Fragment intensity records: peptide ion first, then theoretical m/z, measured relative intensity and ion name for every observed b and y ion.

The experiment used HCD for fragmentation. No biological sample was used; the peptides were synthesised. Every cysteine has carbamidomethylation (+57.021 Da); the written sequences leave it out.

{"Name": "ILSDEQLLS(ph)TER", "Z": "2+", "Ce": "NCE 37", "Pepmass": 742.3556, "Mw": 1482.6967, "moz": [175.119, 227.175, 304.162, 405.209, 572.208, 685.292], "height": [999, 500, 110, 230, 140, 80], "assignment": ["y1", "b2", "y2", "y3", "y4", "y5"]}

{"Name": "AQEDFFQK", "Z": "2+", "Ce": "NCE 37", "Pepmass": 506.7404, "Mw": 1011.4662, "moz": [147.113, 200.103, 275.171, 285.158, 329.146, 422.240, 444.173, 569.308, 684.335, 813.378], "height": [425, 999, 655, 23, 46, 746, 23, 562, 356, 551], "assignment": ["y1", "b2", "y2", "y4^2+", "b3", "y3", "b4", "y4", "y5", "y6"]}

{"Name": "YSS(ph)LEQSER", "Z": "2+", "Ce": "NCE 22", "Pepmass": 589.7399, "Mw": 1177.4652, "moz": [175.119, 251.103, 304.162, 391.194, 418.101, 508.208, 519.252, 648.295, 660.228, 761.379, 788.286, 928.377, 1015.409], "height": [140, 519, 70, 430, 130, 160, 619, 999, 190, 310, 90, 739, 350], "assignment": ["y1", "b2", "y2", "y3", "b3", "y8^2+", "y4", "y5", "b5", "y6", "b6", "y7", "y8"]}

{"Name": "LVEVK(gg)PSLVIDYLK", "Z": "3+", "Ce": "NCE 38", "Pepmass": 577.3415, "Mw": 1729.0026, "moz": [147.113, 213.160, 260.197, 342.202, 423.260, 441.271, 524.308, 538.287, 645.377, 651.371, 683.409, 750.440, 863.524, 867.493, 950.556, 980.578, 1047.609, 1289.746], "height": [190, 529, 170, 200, 270, 70, 50, 390, 120, 480, 40, 350, 110, 60, 170, 20, 999, 40], "assignment": ["y1", "b2", "y2", "b3", "y3", "b4", "y9^2+", "y4", "y10^2+", "y5", "b5", "y6", "y7", "b7", "y8", "b8", "y9", "y10"]}

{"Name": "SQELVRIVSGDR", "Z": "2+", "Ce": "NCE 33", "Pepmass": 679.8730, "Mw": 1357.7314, "moz": [175.119, 216.098, 345.140, 434.199, 507.806, 533.268, 646.352, 1184.627], "height": [999, 444, 333, 111, 333, 111, 222, 777], "assignment": ["y1", "b2", "b3", "y4", "y9^2+", "y5", "y6", "b11"]}

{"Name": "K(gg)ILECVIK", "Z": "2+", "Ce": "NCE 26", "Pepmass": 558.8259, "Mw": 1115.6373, "moz": [147.113, 260.197, 356.229, 359.265, 379.697, 469.313, 519.296, 598.356, 648.339, 758.387, 761.423, 857.455, 874.507, 970.539], "height": [150, 90, 220, 20, 10, 120, 100, 50, 230, 40, 999, 150, 150, 140], "assignment": ["y1", "y2", "b2", "y3", "b5^2+", "b3", "y4", "b4", "y5", "b5", "y6", "b6", "y7", "b7"]}

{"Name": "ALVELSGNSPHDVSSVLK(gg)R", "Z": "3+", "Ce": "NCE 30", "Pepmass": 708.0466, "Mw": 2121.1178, "moz": [175.119, 185.128, 284.197, 413.239, 417.257, 526.324, 530.341, 577.817, 613.356, 626.344, 629.409, 669.860, 716.441, 726.881, 755.392, 798.908, 803.473, 855.450, 902.542, 919.971, 969.506, 1017.569, 1154.628, 1251.680, 1338.712], "height": [90, 579, 200, 170, 50, 30, 70, 100, 10, 280, 20, 80, 50, 60, 410, 999, 210, 709, 100, 599, 350, 100, 40, 120, 20], "assignment": ["y1", "b2", "b3", "b4", "y2", "b5", "y3", "y9^2+", "b6", "y10^2+", "y4", "y11^2+", "y5", "y12^2+", "y13^2+", "y14^2+", "y6", "y15^2+", "y7", "y16^2+", "y17^2+", "y8", "y9", "y10", "y11"]}

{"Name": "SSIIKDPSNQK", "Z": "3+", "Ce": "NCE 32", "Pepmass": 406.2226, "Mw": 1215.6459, "moz": [147.113, 175.071, 275.171, 287.153, 288.155, 389.214, 408.714, 465.256, 476.246, 521.798, 565.314, 573.299, 644.361, 688.326, 816.421, 929.505], "height": [60, 200, 40, 60, 30, 100, 250, 170, 130, 30, 40, 999, 30, 360, 310, 70], "assignment": ["y1", "b2", "y2", "y5^2+", "b3", "y3", "y7^2+", "y8^2+", "y4", "y9^2+", "y10^2+", "y5", "b6", "y6", "y7", "y8"]}